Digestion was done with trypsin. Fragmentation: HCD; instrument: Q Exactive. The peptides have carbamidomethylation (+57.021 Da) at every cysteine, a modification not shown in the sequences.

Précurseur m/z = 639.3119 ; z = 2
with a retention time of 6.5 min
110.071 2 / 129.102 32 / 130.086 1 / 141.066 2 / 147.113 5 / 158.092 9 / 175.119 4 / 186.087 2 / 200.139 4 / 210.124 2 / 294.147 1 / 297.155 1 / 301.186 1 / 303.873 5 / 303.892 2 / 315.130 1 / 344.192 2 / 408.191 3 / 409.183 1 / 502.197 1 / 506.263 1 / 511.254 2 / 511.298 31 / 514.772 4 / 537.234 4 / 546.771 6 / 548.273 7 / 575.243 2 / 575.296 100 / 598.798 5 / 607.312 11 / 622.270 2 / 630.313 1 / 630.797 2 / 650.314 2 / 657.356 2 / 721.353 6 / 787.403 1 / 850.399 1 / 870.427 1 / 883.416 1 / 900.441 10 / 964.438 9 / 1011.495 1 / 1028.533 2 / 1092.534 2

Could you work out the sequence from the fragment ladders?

The neutral mass of the precursor (m/z 639.3119, 2+) is 1276.609 Da.

Reading from the C-terminal end, the y series starts at water plus a proton (19.018):
y1 147.113: +128.095 = K
y2 294.147: +147.034 = M(+15.99)
y3 408.191: +114.044 = N
y4 537.234: +129.043 = E
y5 650.314: +113.080 = L/I
y6 721.353: +71.039 = A
y7 850.399: +129.046 = E
y8 964.438: +114.039 = N
y9 1092.534: +128.096 = K
Whole peptide (MH+) minus the last y ion: 185.08 = a gap that may be A + N, or G + Q (this step gives no order)

b series (read from the N-terminus; start 1.007, a proton):
b2 186.087: +185.080 = a gap that may be A + N, or G + Q (this step gives no order)
b ion 870.427: +684.340 = an unread stretch
Going from the last b ion to the whole peptide (MH+ minus water): 389.18 = an unread stretch

Sequence with mass gaps: {185.080}KNEALENM[Oxidation]K. L stands for leucine or isoleucine, which have the same mass.

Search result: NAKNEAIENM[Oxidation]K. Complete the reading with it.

NA accounts for the 185.080 gap (calc. 185.080).
Calculated mass 1276.608 Da; observed 1276.609 Da.

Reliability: 0.99
Peaks accounted for: 129.102 -> y1-H2O | 607.312 -> precursor-CH4SO++ | 900.441 -> y8-CH4SO | 158.092 -> a2 | 964.438 -> y8 | 721.353 -> y6 | 546.771 -> y9++ | 147.113 -> y1 | 514.772 -> y9-CH4SO++ | 537.234 -> y4 | 408.191 -> y3 | 657.356 -> y6-CH4SO | 186.087 -> b2 | 1092.534 -> y9 | 650.314 -> y5 | 630.797 -> precursor-NH3++ | 1028.533 -> y9-CH4SO | 344.192 -> y3-CH4SO | 130.086 -> y1-NH3 | 850.399 -> y7 | 297.155 -> b3-NH3 | 294.147 -> y2 | 870.427 -> b8